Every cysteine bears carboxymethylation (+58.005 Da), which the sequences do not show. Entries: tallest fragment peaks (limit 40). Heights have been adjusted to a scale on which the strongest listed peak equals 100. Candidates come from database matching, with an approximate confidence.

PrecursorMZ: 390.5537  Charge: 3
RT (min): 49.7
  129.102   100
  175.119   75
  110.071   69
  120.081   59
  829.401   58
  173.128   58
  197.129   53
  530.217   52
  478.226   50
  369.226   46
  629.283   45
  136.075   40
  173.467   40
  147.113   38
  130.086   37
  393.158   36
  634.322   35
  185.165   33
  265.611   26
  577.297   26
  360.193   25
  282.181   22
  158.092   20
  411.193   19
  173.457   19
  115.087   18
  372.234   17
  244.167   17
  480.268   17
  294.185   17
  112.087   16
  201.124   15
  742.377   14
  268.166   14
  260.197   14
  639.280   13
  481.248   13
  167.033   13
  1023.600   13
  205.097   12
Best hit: KLVSIVHGCR, probability 99%
Modifications: only the fixed ones
Calculated monoisotopic mass: 1168.6387 Da
Precursor mass error: +0.5 ppm
Matched intensity: 32%
Backbone bonds with an ion: 6 of 9
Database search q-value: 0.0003
From protein: Extended synaptotagmin-1 (ESYT1, Q9BSJ8)
Taxon: Homo sapiens
Explained peaks:
  129.102   100 = none
  175.119   75 = y_1
  110.071   69 = H immonium
  120.081   59 = none
  829.401   58 = y_7
  173.128   58 = none
  197.129   53 = none
  530.217   52 = y_4
  478.226   50 = none
  369.226   46 = none
  629.283   45 = y_5
  136.075   40 = none
  173.467   40 = none
  147.113   38 = none
  130.086   37 = none
  393.158   36 = y_3
  634.322   35 = none
  185.165   33 = none
  265.611   26 = y_4(2+)
  577.297   26 = none
  360.193   25 = none
  282.181   22 = none
  158.092   20 = y_1-17
  411.193   19 = none
  173.457   19 = none
  115.087   18 = none
  372.234   17 = none
  244.167   17 = none
  480.268   17 = none
  294.185   17 = none
  112.087   16 = R-17 immonium
  201.124   15 = none
  742.377   14 = y_6
  268.166   14 = none
  260.197   14 = none
  639.280   13 = none
  481.248   13 = none
  167.033   13 = none
  1023.600   13 = none
  205.097   12 = none

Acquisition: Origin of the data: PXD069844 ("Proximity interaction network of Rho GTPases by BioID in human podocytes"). The biological material was derived from Homo sapiens. Conditions of this sample: material: immortalized podocytes, streptavidin pulldown. Peptides were generated by digestion with trypsin. The spectra were recorded on Orbitrap Fusion.